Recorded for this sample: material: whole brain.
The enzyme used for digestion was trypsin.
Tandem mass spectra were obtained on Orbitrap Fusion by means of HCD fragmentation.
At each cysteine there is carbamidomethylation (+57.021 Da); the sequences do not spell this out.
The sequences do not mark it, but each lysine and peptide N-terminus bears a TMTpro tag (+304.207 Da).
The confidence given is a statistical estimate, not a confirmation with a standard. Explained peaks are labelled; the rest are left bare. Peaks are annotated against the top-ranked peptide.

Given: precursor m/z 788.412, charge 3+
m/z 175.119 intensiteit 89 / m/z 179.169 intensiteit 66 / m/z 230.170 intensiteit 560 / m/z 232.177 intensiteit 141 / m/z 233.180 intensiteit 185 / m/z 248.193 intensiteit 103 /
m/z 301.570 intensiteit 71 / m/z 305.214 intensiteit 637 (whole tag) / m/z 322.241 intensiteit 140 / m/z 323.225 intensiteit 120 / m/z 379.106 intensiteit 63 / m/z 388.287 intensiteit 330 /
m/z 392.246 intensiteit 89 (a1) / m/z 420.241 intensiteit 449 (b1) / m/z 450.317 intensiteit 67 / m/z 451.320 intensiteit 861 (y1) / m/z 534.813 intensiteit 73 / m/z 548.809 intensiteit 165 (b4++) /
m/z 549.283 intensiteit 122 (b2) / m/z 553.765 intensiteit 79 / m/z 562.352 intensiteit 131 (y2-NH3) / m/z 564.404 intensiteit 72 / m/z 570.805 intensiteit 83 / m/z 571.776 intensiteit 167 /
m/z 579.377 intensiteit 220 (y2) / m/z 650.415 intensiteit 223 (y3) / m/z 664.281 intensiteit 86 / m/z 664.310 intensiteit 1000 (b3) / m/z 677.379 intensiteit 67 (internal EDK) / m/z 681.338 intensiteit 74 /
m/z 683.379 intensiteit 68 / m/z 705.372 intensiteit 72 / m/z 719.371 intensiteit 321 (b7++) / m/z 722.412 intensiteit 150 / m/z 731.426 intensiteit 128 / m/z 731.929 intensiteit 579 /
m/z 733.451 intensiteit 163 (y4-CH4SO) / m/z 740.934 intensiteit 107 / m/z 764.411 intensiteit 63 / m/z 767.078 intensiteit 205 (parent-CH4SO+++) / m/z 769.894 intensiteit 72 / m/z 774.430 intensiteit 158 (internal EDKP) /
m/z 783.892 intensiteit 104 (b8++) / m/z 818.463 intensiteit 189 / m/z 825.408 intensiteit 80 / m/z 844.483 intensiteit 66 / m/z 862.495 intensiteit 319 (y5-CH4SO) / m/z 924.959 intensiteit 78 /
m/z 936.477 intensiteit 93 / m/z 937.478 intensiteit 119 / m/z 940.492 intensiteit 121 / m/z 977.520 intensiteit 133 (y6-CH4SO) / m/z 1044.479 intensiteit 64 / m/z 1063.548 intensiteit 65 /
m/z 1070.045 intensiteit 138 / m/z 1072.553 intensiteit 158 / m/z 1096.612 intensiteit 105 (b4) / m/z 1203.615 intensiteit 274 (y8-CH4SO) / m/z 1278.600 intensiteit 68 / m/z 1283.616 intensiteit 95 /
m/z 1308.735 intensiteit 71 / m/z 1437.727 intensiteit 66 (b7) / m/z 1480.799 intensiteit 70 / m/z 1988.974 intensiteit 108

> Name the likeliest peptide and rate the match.
DEDKPEDEM[+15.9949]AQK
Assignment confidence: 0.99
Alternative assignments: none